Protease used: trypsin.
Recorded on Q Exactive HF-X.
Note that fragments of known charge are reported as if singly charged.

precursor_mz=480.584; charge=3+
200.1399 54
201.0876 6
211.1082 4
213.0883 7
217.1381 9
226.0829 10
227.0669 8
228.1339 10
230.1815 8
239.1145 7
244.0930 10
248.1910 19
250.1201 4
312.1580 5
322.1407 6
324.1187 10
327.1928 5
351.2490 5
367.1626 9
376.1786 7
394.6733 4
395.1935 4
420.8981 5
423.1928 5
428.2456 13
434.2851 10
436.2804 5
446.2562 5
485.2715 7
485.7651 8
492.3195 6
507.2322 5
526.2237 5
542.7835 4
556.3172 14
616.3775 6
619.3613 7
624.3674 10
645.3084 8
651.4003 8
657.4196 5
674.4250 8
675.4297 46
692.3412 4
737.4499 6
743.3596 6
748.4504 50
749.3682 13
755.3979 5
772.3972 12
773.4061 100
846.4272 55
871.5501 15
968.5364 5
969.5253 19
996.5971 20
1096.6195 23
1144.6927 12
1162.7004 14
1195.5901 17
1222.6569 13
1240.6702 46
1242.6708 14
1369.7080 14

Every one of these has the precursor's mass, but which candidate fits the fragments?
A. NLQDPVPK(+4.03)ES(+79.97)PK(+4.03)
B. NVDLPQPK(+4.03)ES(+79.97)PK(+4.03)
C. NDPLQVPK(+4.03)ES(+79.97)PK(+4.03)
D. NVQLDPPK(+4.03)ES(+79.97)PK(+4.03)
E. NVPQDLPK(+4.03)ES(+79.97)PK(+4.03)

Answer A: NLQDPVPK(+4.03)ES(+79.97)PK(+4.03).

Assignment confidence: very strong
Annotated peaks:
ion	m/z
y2	248.1910
y6	773.4061
y8	969.5253
y8^2+	485.2715
y9^2+	542.7835
b2	228.1339
b11^2+	645.3084
y2-H2O	230.1815
y4-H3PO4	446.2562
y4-H2O	526.2237
y6-H3PO4	675.4297
y6-H2O	755.3979
y8-H3PO4	871.5501
y8-H3PO4^2+	436.2804
y10-NH3	1195.5901
b2-NH3	211.1082
a2	200.1399
int(DPV)	312.1580